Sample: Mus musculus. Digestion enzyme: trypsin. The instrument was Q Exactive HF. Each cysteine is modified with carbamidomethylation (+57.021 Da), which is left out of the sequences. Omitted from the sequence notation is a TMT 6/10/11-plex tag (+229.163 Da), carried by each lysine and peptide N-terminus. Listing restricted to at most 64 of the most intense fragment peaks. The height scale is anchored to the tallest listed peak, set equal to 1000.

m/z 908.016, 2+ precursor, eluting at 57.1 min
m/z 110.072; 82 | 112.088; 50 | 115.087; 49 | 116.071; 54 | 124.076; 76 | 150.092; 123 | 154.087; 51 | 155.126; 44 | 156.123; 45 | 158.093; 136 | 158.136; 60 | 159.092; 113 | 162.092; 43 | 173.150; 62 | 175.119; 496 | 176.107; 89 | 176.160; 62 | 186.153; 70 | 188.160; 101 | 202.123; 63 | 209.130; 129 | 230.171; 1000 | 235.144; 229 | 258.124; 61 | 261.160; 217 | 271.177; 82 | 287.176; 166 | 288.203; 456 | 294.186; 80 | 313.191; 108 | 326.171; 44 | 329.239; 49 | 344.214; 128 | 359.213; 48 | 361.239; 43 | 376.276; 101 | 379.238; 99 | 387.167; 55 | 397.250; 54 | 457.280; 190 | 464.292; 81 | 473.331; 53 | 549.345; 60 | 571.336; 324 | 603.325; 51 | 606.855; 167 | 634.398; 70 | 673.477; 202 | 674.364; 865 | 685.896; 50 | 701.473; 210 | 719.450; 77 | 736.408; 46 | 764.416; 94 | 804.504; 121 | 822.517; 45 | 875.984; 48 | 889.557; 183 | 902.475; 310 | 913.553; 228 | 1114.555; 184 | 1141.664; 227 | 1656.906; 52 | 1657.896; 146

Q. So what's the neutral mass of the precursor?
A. 1814.017 Da, found by subtracting 1.00728 from the m/z and multiplying the difference by 2.

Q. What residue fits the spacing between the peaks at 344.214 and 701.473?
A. Here the gap is 357.259, a match for lysine (K) with a TMT 6/10/11-plex tag with its residue mass of 357.258.

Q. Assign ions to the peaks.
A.
immonium R-NH3	112.088
y(1)-NH3	158.093
immonium W	159.092
y(1)	175.119
tag ion	230.171
int AW	258.124
y(2)-NH3	271.177
y(2)	288.203
int PDI	326.171
b(1)	344.214
int AWE	387.167
b(6) 2+	571.336
y(4)	603.325
b(7) 2+	606.855
a(2)	673.477
y(5)	674.364
b(2)	701.473
y(10) 2+	736.408
b(9) 2+	764.416
y(7)	902.475
b(4)	913.553
y(9)	1114.555
b(6)	1141.664

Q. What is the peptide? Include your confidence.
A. NKPDIDAWELR [0.99]

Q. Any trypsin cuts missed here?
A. No.

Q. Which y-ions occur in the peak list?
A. y1, y2, y4, y5, y7, y9 and y10.

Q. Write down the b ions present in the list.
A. b1, b2, b4, b6, b7 and b9.

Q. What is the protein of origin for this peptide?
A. Cytochrome c oxidase subunit 5A, mitochondrial (Cox5a, P12787), residues 57 to 67.